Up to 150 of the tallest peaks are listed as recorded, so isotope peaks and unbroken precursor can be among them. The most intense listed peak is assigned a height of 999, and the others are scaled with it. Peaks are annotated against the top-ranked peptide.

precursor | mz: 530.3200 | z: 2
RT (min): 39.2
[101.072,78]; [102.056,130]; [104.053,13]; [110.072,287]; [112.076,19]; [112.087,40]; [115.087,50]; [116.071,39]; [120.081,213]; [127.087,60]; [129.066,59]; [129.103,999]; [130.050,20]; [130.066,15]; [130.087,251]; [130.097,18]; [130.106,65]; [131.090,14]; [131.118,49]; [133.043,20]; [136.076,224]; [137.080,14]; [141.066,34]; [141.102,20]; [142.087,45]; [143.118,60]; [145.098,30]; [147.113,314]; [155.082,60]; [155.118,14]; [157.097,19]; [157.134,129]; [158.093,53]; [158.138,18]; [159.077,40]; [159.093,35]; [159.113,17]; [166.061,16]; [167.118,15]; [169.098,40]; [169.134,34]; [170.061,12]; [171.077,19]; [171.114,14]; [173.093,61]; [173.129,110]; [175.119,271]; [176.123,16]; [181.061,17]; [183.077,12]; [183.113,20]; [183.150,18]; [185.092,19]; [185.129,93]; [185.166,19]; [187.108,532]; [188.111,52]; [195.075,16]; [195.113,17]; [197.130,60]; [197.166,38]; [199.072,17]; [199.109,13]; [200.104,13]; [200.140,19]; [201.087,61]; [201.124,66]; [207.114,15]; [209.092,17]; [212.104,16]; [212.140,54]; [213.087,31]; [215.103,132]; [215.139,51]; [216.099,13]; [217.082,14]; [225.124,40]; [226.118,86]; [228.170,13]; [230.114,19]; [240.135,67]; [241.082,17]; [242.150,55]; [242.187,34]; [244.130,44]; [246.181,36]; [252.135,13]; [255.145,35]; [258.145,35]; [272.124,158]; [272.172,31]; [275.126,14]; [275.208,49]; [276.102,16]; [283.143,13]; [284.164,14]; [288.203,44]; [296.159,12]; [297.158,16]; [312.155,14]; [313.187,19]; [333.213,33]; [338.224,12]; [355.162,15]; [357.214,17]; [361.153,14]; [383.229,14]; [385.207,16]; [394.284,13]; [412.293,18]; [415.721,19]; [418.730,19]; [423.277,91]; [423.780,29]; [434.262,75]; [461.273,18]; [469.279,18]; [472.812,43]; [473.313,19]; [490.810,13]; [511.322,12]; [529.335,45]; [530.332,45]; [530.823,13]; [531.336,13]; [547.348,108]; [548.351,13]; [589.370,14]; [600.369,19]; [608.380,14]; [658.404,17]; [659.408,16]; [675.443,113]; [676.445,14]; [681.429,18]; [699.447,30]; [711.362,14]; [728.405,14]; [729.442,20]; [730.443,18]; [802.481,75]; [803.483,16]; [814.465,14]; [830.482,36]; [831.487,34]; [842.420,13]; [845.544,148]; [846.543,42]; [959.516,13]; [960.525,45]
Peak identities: 147.113: y1, 246.181: y2, 333.213: y3, 434.262: y4, 547.348: y5, 675.443: y6, 338.224: y6++, 845.544: y8, 423.277: y8++, 472.812: y9++, 215.103: b2, 272.124: b3, 385.207: b4, 814.465: b8, 129.103: y1-H2O, 130.087: y1-NH3, 228.170: y2-H2O, 608.380: b6-H2O, 187.108: a2, 244.130: a3, 357.214: a4, 412.293: internal-GLKI, 131.090: y1-NH3 iso1, 188.111: a2 iso1, 423.780: y8++ iso1, 473.313: y9++ iso1, 548.351: y5 iso1, 676.445: y6 iso1, 846.543: y8 iso1
Likeliest peptide: DVGLKITSVK, highly likely, 90%
Intensity explained: 42%
Bond coverage: 9 of 9
Organism: Homo sapiens
Neutral mass: 1058.625 Da
Residues the ladder does not order: none

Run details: The sample is from Homo sapiens. Sample details: material: primary fibroblasts; treatment: untreated control; extract: nuclear protein fraction; method: LC-MS/MS Q Exactive, data-dependent, label-free. The proteins had been digested by trypsin. Tandem mass spectra were obtained by HCD.